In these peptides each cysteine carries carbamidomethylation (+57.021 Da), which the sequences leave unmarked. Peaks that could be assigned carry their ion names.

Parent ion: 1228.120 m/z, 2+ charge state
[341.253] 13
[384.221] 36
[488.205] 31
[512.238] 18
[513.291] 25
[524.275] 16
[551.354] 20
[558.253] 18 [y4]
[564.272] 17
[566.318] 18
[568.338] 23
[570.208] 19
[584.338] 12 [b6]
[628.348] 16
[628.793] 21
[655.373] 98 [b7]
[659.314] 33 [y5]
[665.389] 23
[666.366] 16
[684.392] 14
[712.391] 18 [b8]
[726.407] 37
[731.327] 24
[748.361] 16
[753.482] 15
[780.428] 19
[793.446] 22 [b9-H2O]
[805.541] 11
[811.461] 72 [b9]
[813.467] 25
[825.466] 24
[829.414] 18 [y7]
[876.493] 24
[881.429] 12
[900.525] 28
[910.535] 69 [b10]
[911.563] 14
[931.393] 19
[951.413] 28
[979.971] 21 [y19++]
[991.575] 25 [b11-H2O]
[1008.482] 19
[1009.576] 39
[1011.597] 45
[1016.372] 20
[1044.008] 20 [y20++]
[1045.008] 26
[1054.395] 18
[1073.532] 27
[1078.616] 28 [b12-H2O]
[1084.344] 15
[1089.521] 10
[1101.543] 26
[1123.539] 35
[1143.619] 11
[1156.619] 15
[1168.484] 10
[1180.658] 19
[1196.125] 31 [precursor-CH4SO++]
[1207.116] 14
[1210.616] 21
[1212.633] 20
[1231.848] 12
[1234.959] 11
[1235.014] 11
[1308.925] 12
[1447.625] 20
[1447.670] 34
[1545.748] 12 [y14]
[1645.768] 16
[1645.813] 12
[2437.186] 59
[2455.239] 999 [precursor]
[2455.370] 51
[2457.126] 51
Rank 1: IAALQSAGVVVSM(ox)SPAQLGTTM(ox)YK, 0.90
Elemental formula: C106H179N27O35S2 | Calculated monoisotopic mass: 2454.2498 Da | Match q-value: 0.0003 | Protein: Succinate--CoA ligase [ADP/GDP-forming] subunit alpha, mitochondrial (SUCLG1, Q58DR8) | Location: 315-338 | Species: Bos taurus | Residues whose order the peaks leave open: I1-L4, V11-Q17, L18-G19, T21-K24

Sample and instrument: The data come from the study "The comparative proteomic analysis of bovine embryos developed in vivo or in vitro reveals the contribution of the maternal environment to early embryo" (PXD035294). In terms of species, the sample is from Bos taurus. Proteolytic enzyme: trypsin. Data were collected on timsTOF.